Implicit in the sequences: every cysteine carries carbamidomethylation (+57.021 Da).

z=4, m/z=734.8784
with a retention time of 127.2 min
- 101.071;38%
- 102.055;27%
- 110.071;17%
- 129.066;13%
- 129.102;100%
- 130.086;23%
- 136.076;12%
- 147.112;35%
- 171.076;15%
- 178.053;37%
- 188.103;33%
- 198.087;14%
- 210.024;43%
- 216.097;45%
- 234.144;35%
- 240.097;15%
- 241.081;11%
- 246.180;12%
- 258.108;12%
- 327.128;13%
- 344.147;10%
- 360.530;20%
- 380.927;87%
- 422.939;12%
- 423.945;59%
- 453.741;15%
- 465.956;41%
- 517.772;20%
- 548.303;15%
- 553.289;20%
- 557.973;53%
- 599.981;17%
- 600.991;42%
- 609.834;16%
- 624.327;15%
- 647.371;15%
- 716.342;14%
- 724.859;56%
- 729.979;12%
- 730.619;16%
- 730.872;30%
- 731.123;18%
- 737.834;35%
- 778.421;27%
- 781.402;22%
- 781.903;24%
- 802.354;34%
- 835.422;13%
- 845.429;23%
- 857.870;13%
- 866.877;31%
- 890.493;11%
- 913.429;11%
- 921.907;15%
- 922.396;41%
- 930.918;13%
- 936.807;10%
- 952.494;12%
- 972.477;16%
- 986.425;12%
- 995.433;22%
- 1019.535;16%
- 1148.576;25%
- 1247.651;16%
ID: KALQEAHQQALDDLQVEEDKVNSLSK
Certainty: 0.99
Other candidates: nothing close
PTMs: none
Explained intensity: 45%
Backbone bonds with an ion: 16 of 25
Protein match: Myosin-6 (MYH6, P13533)
Residues: 999-1024
Species: Homo sapiens
Order taken from the database: A2-H7, D19-K20, N22-L24
Assigned peaks: 101.07: immonium Q, 102.06: immonium E, 110.07: immonium H, 129.10: y1-H2O, 130.09: y1-NH3, 147.11: y1, 234.14: y2, 344.15: int LDD, 453.74: b8++, 517.77: b9++, 548.30: y5, 553.29: b10++, 609.83: b11++, 624.33: y11++, 647.37: y6, 716.34: b13-NH3++, 724.86: b13++, 730.62: p-NH3++++, 730.87: p-NH3++++ isotope, 731.12: p-NH3++++ 2nd isotope, 778.42: b7, 781.40: b14++, 781.90: b14++ isotope, 845.43: b15++, 890.49: y8, 936.81: y25+++, 1019.54: y9, 1148.58: y10, 1247.65: y11

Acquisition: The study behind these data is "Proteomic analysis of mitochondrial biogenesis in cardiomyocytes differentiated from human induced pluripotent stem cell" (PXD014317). The study covers Homo sapiens and Mus musculus. The sample: material: iPSC-derived cardiomyocytes; time: day 105 of differentiation; extract: mitochondria-enriched protein extract. The digest was prepared with trypsin. Measurements were performed with Q Exactive as the instrument.